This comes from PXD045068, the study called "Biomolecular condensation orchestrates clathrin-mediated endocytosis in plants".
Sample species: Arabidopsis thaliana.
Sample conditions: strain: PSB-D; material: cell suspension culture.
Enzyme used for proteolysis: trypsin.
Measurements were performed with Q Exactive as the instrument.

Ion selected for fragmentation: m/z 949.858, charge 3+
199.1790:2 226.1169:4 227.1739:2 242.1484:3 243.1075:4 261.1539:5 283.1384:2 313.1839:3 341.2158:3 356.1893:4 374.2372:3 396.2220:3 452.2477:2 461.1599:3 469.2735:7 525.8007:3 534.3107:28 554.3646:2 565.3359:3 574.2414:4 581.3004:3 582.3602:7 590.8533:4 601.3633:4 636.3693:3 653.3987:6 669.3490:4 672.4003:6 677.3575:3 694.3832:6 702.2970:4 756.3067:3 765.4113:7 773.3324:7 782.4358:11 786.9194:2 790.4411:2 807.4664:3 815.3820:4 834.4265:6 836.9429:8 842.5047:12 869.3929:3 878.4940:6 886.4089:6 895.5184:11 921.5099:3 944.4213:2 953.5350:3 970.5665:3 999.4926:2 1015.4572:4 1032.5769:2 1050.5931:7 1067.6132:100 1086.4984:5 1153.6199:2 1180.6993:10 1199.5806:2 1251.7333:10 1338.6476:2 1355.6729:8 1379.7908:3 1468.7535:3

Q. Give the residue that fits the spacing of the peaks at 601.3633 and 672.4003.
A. That is a gap of 71.0370, so it matches alanine (A) (residue mass 71.0371).

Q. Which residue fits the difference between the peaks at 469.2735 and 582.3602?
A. A difference of 113.0867 is observed; it matches leucine or isoleucine (L/I), residue mass 113.0841.

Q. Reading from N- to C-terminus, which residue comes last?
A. K, that is, lysine.

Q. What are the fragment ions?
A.
y2 +NK	261.1539
y3 +L	374.2372
y5 +NL	601.3633
y6 +A	672.4003
y8 +GL	842.5047
y9 +Q	970.5665
y10 +P	1067.6132
y10^2+	534.3107
y11 +L	1180.6993
y11^2+	590.8533
y12 +A	1251.7333
y13 +Q	1379.7908
b2 +LL	227.1739
b3 +N	341.2158
b4 +Q	469.2735
b5 +L	582.3602
b6 +A	653.3987
b7 +E	782.4358
b8 +I	895.5184
b11 +GNS	1153.6199
b13 +SD	1355.6729
b14 +L	1468.7535
y9-17	953.5350
y10-17	1050.5931
y10-17^2+	525.8007
b4-17	452.2477
b5-17	565.3359
b6-17	636.3693
b7-17	765.4113
b8-17	878.4940
b13-17	1338.6476
a2	199.1790
a5	554.3646
int PQ	226.1169
int QL	242.1484
int NQ	243.1075
int PQG	283.1384
int QLA	313.1839
int LNQ	356.1893
int LPQG	396.2220
int PQGLAN	581.3004

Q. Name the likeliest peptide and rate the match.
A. LLNQLAEIGNSSDLQALPQGLANLLNK
Assignment confidence: 99%

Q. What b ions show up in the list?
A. b2, b3, b4, b5, b6, b7, b8, b11, b13 and b14.

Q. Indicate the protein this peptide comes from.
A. Acetyl-CoA carboxylase 1 (ACC1, Q38970), residues 2210 to 2236; it is shared, with other genes numbering 8.

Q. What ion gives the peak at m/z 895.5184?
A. It is b8 at m/z 895.5184: the first 8 residues (LLNQLAEI), charge 1+.

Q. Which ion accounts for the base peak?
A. The ion at m/z 1067.6132 is y10, corresponding to the last 10 residues (PQGLANLLNK), charge 1+.